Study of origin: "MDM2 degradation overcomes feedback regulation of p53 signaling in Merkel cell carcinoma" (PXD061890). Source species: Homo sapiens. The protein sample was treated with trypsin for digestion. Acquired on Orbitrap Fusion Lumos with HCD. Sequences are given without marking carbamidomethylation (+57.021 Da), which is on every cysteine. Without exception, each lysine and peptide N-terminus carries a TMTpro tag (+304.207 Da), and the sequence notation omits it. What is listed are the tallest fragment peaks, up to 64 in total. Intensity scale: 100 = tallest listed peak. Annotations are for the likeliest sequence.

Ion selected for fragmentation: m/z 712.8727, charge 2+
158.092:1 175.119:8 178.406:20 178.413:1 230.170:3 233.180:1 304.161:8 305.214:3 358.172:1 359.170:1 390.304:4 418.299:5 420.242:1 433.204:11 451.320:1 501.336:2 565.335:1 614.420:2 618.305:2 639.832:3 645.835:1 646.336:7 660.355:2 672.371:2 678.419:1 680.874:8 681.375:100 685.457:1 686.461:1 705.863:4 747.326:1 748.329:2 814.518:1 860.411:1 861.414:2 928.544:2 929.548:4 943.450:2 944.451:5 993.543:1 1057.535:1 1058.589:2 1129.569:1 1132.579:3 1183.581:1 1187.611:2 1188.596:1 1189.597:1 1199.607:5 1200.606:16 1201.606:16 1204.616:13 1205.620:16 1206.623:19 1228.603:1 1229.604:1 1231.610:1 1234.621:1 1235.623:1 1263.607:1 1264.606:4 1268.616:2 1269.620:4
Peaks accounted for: 175.119 = y1 | 304.161 = y2 | 433.204 = y3 | 747.326 = y6 | 860.411 = y7 | 418.299 = b1 | 565.335 = b2 | 678.419 = b3 | 158.092 = y1-NH3 | 943.450 = y8-CH4SO | 501.336 = b2-CH4SO | 614.420 = b3-CH4SO | 685.457 = b4-CH4SO | 928.544 = b6-CH4SO | 390.304 = a1 | 680.874 = p-CH4SO²⁺ | 305.214 = tag ion
Sequence: LM(ox)LAQDEER (90%)
Modified residues: oxidation on M2; Calculated monoisotopic mass: 1423.7302 Da; Error: +0.5 ppm; Matched intensity: 18%; Bond coverage: 6 of 8; Observed mass: 1423.731 Da; Stretches of unproven order: A4-D6